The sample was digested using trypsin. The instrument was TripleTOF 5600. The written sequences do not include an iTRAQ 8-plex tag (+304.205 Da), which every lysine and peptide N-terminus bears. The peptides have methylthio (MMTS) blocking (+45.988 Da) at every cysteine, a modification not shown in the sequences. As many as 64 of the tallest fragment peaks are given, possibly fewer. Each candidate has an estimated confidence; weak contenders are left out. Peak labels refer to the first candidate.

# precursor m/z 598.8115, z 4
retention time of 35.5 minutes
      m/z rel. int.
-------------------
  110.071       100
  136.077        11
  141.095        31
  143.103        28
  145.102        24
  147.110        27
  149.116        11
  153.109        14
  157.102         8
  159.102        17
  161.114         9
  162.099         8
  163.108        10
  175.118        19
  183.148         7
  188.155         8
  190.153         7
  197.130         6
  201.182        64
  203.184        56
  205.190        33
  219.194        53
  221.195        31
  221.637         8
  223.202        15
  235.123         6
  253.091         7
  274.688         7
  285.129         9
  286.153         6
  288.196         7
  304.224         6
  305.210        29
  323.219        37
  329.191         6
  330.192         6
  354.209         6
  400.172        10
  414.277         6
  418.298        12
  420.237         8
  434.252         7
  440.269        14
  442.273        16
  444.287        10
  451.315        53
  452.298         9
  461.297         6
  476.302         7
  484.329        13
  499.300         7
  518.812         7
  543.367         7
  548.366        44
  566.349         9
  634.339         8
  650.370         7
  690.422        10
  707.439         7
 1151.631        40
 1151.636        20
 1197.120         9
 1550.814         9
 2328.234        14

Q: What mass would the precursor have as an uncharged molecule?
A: The value is 2391.217 Da, the product of (m/z − 1.00728) and 4.

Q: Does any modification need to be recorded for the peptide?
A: Yes, the peptide carries oxidation on M11 and oxidation on M12.

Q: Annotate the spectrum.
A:
- 110.071: imm. H
- 274.688: y2(2+)
- 305.210: cleaved tag
- 451.315: y1
- 452.298: b5-H2O(2+)
- 461.297: b5(2+)
- 518.812: b6(2+)
- 548.366: y2
- 690.422: b3-NH3
- 707.439: b3
- 1151.636: b7
- 1550.814: b10

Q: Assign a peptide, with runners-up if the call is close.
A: RVFITDDFHDM[Oxidation]M[Oxidation]PK 0.98

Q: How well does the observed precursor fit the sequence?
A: m/z (calc) = 598.8117; error = -0.3 ppm.

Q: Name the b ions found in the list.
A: b3, b5, b6, b7 and b10.

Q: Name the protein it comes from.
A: Endoplasmin (HSP90B1, P14625), residues 415 to 428.

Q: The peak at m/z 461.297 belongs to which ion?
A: The signal at m/z 461.297 corresponds to b5(2+), namely the first 5 residues (RVFIT), charge 2+.